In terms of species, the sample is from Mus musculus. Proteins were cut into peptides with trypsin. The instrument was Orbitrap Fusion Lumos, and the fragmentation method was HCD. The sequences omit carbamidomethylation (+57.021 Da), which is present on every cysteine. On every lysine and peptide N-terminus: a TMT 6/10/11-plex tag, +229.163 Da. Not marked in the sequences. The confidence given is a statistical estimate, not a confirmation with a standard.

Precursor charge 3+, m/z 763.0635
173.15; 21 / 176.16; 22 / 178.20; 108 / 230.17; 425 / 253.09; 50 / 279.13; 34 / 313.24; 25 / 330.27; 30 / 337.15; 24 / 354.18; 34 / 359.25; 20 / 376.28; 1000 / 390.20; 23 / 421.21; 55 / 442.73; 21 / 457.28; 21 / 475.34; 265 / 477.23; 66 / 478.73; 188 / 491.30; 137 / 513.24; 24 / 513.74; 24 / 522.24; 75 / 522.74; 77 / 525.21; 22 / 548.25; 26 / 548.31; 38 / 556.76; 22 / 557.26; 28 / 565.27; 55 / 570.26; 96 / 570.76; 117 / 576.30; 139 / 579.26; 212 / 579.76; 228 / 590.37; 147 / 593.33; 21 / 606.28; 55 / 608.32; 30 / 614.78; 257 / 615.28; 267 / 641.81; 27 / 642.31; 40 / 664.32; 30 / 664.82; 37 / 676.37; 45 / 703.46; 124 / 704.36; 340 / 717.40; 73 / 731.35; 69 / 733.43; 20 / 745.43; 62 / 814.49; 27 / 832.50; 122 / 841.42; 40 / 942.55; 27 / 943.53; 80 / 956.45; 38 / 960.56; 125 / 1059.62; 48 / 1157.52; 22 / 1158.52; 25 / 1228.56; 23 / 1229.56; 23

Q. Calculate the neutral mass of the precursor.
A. Take the m/z, subtract 1.00728, multiply what remains by 3, and you get 2286.169 Da.

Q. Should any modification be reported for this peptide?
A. No.

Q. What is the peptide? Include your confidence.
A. CSVQHDSNAVQELDVK
Reliability: 0.99

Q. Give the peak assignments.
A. 230.17 tag ion; 253.09 int HD; 359.25 y_1-NH3; 376.28 y_1; 390.20 b_1; 421.21 b_5(2+); 475.34 y_2; 477.23 b_2; 478.73 b_6(2+); 513.24 b_7-H2O(2+); 513.74 b_7-H2O(2+) 13C; 522.24 b_7(2+); 522.74 b_7(2+) 13C; 548.31 a_3; 570.26 b_8-H2O(2+); 570.76 b_8-H2O(2+) 13C; 576.30 b_3; 579.26 b_8(2+); 579.76 b_8(2+) 13C; 590.37 y_3; 606.28 b_9-NH3(2+); 614.78 b_9(2+); 615.28 b_9(2+) 13C; 664.32 b_10(2+); 664.82 b_10(2+) 13C; 676.37 a_4; 703.46 y_4; 704.36 b_4; 814.49 y_5-H2O; 832.50 y_5; 841.42 b_5; 942.55 y_6-H2O; 943.53 y_6-NH3; 956.45 b_6; 960.56 y_6; 1059.62 y_7; 1157.52 b_8; 1158.52 b_8 13C; 1228.56 b_9; 1229.56 b_9 13C

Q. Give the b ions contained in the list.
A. b1, b2, b3, b4, b5, b6, b7, b8, b9 and b10.

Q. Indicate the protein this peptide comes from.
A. Ig-like domain-containing protein (Q9DCD9), residues 166 to 181; it is shared, with other genes numbering 3.

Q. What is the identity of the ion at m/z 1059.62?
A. The identity of the m/z 1059.62 peak is y_7: the last 7 residues (VQELDVK), charge 1+.